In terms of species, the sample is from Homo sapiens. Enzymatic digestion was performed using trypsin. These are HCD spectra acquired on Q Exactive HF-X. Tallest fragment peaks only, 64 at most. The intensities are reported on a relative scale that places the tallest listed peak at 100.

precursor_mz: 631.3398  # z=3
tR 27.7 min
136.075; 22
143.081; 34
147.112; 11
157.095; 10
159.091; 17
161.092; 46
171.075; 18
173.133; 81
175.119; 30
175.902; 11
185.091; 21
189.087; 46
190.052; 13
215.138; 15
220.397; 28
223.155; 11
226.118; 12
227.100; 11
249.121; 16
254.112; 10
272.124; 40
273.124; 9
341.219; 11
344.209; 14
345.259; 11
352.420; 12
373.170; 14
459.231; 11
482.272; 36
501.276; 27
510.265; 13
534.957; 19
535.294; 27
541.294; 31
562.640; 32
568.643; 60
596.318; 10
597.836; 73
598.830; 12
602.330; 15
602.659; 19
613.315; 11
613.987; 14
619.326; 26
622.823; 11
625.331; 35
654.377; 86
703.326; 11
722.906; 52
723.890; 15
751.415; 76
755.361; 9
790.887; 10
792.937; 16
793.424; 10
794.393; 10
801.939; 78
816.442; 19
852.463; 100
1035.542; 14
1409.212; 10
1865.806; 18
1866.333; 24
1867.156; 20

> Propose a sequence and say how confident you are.
STTTGHLIYKCGGIDK[+42.0470]R (90%)

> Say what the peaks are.
y1 +R 175.119, y2 +K[+42.0470] 345.259, y2^2 173.133, y6^2 344.209, y9^2 +YKC 541.294, y10^2 +I 597.836, y11^2 +L 654.377, y12^2 +H 722.906, y13^2 +G 751.415, y14^2 +T 801.939, y15^2 +T 852.463, y15^3 568.643, y16^3 +T 602.330, b2 +ST 189.087, y14-H2O^2 792.937, b2-H2O 171.075, b3-H2O 272.124, b4-H2O 373.170, b8-H2O 793.424, a2 161.092, precursor-H2O^3 625.331, imm. Y 136.075, y16^3 M+1 602.659